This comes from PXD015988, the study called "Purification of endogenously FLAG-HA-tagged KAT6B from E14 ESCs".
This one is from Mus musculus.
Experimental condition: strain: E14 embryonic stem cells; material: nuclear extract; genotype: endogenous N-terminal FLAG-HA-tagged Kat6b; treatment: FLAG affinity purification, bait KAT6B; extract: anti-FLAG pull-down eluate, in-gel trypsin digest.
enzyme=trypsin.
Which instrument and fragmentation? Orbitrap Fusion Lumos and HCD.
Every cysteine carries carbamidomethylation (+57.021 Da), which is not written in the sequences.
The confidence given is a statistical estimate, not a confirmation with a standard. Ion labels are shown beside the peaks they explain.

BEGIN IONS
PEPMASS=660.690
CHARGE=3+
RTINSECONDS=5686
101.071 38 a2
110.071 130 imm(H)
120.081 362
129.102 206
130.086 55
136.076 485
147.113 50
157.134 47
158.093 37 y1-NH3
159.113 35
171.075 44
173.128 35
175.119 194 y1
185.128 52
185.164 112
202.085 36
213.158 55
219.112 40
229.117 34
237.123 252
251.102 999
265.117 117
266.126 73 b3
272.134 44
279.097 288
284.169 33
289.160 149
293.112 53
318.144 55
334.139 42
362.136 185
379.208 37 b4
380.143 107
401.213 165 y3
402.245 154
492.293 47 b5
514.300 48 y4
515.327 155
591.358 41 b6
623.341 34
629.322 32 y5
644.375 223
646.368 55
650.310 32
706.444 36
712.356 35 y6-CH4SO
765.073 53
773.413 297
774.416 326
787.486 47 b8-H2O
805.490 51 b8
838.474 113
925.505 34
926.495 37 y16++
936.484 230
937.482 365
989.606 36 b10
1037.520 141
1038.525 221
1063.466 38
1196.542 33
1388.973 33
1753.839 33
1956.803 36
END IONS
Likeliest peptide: GAHLIVLTIANTM[+15.9949]DLPER, 90%
Calculated monoisotopic mass: 1979.0510 Da | Bond coverage: 11 of 17 | From protein: Origin recognition complex subunit 1 (Orc1, Q9Z1N2) | Taxon: Mus musculus | Order not fixed by the main ion series: G1-A2, L7-T8, I9-A10, N11-M13, P16-E17